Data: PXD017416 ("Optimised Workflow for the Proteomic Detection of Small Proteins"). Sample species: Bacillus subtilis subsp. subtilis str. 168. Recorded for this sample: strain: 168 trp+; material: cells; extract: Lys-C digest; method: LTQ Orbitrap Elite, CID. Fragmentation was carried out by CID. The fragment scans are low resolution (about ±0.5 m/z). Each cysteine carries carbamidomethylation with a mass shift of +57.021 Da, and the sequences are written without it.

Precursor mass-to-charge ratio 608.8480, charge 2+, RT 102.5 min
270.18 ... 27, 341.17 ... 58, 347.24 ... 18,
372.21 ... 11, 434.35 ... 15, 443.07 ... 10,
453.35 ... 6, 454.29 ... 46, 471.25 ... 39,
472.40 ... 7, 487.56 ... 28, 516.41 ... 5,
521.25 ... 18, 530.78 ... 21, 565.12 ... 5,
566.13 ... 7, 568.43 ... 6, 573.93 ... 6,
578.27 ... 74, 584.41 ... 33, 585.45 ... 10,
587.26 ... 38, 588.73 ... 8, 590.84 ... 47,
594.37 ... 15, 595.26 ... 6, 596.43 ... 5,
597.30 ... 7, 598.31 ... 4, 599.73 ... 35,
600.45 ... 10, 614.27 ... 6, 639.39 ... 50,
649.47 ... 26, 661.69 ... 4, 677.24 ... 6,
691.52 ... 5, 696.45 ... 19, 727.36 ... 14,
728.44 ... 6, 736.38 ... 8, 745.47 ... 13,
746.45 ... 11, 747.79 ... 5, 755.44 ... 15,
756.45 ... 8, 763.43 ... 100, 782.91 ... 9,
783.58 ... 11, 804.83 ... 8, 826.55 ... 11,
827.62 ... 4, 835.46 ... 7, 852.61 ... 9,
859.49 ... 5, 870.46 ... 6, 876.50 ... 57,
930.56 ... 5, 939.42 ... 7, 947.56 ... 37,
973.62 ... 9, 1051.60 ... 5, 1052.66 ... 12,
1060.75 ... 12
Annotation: 270.18 b2, 341.17 b3, 347.24 y3, 434.35 y4, 454.29 b4, 521.25 y5, 530.78 y11(2+), 568.43 b5, 578.27 y6, 599.73 p-H2O(2+), 639.39 b6, 649.47 y7, 696.45 b7, 745.47 y8-H2O, 755.44 a8, 763.43 y8, 783.58 b8, 859.49 y9-NH3, 870.46 b9, 876.50 y9, 930.56 y10-NH3, 939.42 b10-H2O, 947.56 y10, 1052.66 b11-H2O, 1060.75 y11
Plausible peptides:
#1 (carb)-IIAINAGSSSLK	90%
Formula: C52H93N15O18
Explained intensity: 61%
Backbone bonds with an ion: 9 of 11
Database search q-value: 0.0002
Protein match: Acetate kinase (ackA, P37877)
Position in protein: 4-15
Stretches of unproven order: S10-K12